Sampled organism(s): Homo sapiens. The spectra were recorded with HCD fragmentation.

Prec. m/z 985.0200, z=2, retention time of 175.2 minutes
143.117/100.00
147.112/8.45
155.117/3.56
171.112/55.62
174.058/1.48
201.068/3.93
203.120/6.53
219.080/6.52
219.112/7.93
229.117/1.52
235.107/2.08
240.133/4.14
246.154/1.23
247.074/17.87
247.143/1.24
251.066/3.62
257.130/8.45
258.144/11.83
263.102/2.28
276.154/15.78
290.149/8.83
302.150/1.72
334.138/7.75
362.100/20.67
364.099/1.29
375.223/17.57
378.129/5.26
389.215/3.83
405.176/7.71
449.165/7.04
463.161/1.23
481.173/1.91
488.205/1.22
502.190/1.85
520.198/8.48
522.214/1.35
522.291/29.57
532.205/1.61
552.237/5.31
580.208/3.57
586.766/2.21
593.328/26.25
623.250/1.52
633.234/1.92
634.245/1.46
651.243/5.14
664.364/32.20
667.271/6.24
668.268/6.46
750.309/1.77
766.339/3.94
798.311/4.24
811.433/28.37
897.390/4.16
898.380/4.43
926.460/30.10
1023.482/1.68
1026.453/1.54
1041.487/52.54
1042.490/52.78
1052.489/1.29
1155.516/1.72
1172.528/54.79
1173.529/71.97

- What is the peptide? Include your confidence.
  KEQLKAVMDDFAAFVEK
ID confidence: 90%
Other contenders: nothing close

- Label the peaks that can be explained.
  y1 = 147.11; y2 = 276.15; y3 = 375.22; y4 = 522.29; y5 = 593.33; y6 = 664.36; y7 = 811.43; y8 = 926.46; y9 = 1041.49; y10 = 1172.53; y10^2 = 586.77; b2 = 258.14; y9-H2O = 1023.48; b2-H2O = 240.13; int. FAA = 290.15; int. AVM = 302.15; int. DFA = 334.14; int. MDD = 362.10; int. DDF = 378.13; int. AAFV = 389.22; int. DFAA = 405.18; int. DDFA = 449.17; y9 13C = 1042.49; y10 13C = 1173.53

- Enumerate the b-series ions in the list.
  b2.

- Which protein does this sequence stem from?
  Albumin (ALB, P02768), residues 565 to 581.

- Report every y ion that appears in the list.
  y1, y2, y3, y4, y5, y6, y7, y8, y9 and y10.